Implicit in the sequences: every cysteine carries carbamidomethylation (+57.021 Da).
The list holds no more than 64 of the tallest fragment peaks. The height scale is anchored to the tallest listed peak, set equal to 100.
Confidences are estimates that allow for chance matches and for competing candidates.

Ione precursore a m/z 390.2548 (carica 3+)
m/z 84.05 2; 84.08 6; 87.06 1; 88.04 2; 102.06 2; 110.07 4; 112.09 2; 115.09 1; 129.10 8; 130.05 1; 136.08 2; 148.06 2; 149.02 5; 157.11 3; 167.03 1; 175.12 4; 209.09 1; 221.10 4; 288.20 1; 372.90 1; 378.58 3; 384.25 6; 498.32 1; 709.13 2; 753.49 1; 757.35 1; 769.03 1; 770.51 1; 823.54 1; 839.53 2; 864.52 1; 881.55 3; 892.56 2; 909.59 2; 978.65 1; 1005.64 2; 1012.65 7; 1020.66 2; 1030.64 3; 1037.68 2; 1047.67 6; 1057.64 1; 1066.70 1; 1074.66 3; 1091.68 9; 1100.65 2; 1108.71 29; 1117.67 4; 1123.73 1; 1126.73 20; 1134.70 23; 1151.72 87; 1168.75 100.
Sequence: NKRAVRRLR (prob. 80%); or other (prob. 20%)
Neutral mass: 1167.743 Da
Ion assignments: K-17 immonium (84.08), a1 (87.06), R-17 immonium (112.09), y1-18 (157.11), y1 (175.12), y2 (288.20), prec-18(3+) (384.25), y6-17 (753.49), y6 (770.51), b7-17 (864.52), b7 (881.55), y7-17 (909.59), y8-17 (1037.68), prec (1168.75)

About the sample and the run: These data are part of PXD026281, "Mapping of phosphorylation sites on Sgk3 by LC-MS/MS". The sample was sourced from Homo sapiens. Conditions of this sample: strain: HEK 293T cells (expression host); material: purified recombinant Sgk3 protein; extract: GluC digest. Cleaved with Glu-C. For these measurements the instrument was Q Exactive. These are deconvoluted peaks, so an ion of higher charge, the precursor included, can appear at its 1+ m/z.